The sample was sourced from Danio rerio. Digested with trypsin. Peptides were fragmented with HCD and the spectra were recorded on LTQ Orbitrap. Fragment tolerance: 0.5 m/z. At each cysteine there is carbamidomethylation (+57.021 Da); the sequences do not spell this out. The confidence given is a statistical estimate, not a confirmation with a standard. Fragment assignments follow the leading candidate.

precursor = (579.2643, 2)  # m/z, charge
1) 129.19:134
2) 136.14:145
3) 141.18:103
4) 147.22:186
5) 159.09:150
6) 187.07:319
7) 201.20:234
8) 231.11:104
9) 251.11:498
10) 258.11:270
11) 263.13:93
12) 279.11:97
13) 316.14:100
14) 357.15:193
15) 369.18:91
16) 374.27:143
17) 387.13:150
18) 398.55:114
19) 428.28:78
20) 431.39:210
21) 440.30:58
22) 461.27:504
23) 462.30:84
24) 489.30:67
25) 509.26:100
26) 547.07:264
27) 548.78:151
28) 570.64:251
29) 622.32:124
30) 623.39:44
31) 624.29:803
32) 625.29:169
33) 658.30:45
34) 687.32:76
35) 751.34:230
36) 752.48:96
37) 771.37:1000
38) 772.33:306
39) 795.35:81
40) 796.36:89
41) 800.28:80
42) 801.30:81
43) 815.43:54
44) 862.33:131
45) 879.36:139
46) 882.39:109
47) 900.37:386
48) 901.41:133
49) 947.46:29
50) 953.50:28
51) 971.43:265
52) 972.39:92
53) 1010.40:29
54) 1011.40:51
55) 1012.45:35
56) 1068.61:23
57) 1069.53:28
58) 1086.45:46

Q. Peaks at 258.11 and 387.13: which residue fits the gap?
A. Peak-to-peak difference 129.02; matches glutamate (E), residue mass 129.04.

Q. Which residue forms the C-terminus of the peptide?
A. Residue: arginine (R).

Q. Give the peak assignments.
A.
374.27 → y3
461.27 → y4
624.29 → y5
771.37 → y6
900.37 → y7
971.43 → y8
1086.45 → y9
187.07 → b2
258.11 → b3
387.13 → b4
357.15 → y3-NH3
882.39 → y7-H2O
953.50 → y8-H2O
1068.61 → y9-H2O
1069.53 → y9-NH3
369.18 → b4-H2O
159.09 → a2
136.14 → imm. Y
462.30 → y4 iso1
625.29 → y5 iso1
772.33 → y6 iso1
901.41 → y7 iso1
972.39 → y8 iso1

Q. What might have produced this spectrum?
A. ADAEFYSAQR (99%)

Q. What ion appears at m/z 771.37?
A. The ion at m/z 771.37 is y6, corresponding to the last 6 residues (FYSAQR), charge 1+.

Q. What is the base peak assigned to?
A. The peak at m/z 771.37 is assigned to y6, which represents the last 6 residues (FYSAQR), charge 1+.